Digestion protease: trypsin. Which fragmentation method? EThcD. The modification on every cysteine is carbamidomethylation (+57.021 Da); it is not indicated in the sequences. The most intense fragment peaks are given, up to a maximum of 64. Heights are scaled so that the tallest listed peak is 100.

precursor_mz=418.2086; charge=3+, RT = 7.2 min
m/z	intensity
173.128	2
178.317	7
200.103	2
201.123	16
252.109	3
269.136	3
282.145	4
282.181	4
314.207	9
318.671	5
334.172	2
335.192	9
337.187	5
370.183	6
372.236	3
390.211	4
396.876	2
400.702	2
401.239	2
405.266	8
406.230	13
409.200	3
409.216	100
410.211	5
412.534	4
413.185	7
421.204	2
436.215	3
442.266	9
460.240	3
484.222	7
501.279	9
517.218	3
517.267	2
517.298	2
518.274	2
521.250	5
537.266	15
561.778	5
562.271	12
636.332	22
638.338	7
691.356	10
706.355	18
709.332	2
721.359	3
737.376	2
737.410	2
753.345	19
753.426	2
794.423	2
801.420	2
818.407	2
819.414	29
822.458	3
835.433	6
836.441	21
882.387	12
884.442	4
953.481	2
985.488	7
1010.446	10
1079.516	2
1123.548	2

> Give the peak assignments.
ion	m/z
y4+	517.298
y6+ +VH	753.426
z3+ +QLK	372.236
z4+ +E	501.279
z5+ +H	638.338
z6+ +V	737.410
z7+ +M[+15.9949]	884.442
z8+ +T	985.488
z9++ +H	561.778
b2+ +NH	252.109
c2+ +NH	269.136
c3+ +T	370.183
c4+ +M[+15.9949]	517.218
c6+ +VH	753.345
c7+ +E	882.387
c8+ +Q	1010.446
c9++ +L	562.271
prec-CH4SO+++	396.876
prec-NH3+++	412.534

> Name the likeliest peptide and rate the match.
NHTM[+15.9949]VHEQLK, 99%

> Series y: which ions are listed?
y4 and y6.

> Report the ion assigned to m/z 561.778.
Identity of m/z 561.778: z9++ - the last 9 residues (HTMVHEQLK), charge 2+.